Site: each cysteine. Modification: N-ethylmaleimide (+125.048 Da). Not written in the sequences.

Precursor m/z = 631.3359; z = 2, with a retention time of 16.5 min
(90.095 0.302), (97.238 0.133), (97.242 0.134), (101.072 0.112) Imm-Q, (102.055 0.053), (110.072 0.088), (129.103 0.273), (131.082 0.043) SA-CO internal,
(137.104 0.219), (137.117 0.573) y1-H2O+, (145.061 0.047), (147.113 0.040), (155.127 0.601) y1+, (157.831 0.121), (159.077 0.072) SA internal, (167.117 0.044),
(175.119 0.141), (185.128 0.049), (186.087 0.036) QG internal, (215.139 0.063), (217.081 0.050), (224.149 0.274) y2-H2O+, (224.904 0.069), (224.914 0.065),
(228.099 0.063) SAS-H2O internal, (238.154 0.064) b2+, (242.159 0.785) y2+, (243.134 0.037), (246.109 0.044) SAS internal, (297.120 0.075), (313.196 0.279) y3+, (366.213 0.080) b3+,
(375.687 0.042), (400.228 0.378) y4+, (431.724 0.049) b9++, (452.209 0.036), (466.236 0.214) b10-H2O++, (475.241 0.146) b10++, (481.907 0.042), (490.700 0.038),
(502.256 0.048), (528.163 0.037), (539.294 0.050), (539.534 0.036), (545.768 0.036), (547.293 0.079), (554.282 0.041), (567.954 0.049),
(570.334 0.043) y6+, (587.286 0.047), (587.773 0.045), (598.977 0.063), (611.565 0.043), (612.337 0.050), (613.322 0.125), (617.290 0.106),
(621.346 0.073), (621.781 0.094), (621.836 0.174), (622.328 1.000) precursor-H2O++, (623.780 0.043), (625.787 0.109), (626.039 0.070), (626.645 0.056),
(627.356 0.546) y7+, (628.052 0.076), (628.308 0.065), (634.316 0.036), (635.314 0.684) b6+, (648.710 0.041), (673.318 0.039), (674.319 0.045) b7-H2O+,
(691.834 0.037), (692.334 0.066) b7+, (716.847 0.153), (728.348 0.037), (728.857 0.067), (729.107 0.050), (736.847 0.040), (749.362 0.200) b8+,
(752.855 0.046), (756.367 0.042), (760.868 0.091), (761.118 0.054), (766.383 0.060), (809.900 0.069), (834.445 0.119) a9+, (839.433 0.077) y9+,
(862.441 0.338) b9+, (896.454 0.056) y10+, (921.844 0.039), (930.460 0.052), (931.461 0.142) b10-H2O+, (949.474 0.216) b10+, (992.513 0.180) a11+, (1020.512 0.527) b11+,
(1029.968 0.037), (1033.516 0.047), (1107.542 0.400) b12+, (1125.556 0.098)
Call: R(+10)AQGPDGGLSASK(+8) (0.99)
Mods: a heavy SILAC label on R1 and a heavy SILAC label on K13 | Molecular formula: C38[13C]12H86N12[15N]6O19 | Calculated monoisotopic mass: 1260.6541 Da | Bonds covered: 10 of 12 | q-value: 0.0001 | From protein: Nicotinate phosphoribosyltransferase (Naprt, Q9VQX4) | Location: 184-196 | Taxon: Drosophila melanogaster | Precursor neutral mass: 1260.657 Da | Order taken from the database: R1-A2, P5-D6

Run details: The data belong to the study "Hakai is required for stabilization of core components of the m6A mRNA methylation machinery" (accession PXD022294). The sample under study is from Drosophila melanogaster. Experimental condition: strain: S2R+; material: cells; silac mix: Hakai knockdown (heavy) vs lacZ control knockdown (light), forward. Proteins were digested with trypsin. Instrument: Q Exactive Plus, HCD.